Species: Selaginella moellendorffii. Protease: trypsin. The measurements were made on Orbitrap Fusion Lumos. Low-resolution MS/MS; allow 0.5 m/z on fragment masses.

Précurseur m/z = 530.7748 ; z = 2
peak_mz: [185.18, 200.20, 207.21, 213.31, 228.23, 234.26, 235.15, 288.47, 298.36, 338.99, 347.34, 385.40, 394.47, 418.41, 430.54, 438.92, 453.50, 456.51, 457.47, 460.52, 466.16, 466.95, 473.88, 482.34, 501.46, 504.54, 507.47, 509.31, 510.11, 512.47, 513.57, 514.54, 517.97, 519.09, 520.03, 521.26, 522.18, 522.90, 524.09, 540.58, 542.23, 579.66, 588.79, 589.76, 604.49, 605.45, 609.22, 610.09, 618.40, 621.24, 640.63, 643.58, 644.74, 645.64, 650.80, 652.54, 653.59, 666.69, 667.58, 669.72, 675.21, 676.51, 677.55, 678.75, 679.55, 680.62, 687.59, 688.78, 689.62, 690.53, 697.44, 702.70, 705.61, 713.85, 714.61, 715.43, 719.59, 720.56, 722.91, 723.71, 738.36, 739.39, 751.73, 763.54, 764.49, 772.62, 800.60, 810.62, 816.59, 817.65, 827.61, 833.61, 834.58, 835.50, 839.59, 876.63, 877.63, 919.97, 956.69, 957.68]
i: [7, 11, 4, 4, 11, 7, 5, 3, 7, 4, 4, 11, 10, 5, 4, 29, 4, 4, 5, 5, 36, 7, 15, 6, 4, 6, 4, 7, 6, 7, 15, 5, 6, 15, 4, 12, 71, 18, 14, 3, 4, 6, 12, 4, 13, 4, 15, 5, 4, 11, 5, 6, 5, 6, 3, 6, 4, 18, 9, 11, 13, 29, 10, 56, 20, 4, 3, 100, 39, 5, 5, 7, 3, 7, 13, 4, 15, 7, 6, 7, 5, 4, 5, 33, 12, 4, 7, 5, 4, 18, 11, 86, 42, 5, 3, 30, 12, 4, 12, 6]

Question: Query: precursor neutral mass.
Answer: It is 1059.535 Da, since (m/z − 1.00728) × 2 gives that value.

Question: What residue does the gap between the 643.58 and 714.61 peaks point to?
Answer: The peaks are 71.03 apart, matching alanine (A) with residue mass 71.04.

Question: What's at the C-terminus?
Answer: K, lysine.

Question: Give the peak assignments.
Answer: 234.26 = y2 | 347.34 = y3 | 418.41 = y4 | 604.49 = y5 | 719.59 = y6 | 833.61 = y7 | 473.88 = y8++ | 228.23 = b2 | 457.47 = b4 | 643.58 = b5 | 714.61 = b6 | 827.61 = b7 | 816.59 = y7-NH3 | 697.44 = b6-NH3 | 810.62 = b7-NH3 | 200.20 = a2 | 522.18 = p-H2O++ | 605.45 = y5 13C | 715.43 = b6 13C | 720.56 = y6 13C | 834.58 = y7 13C

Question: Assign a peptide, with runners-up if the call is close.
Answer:
#1 NLNDWAISK [99%]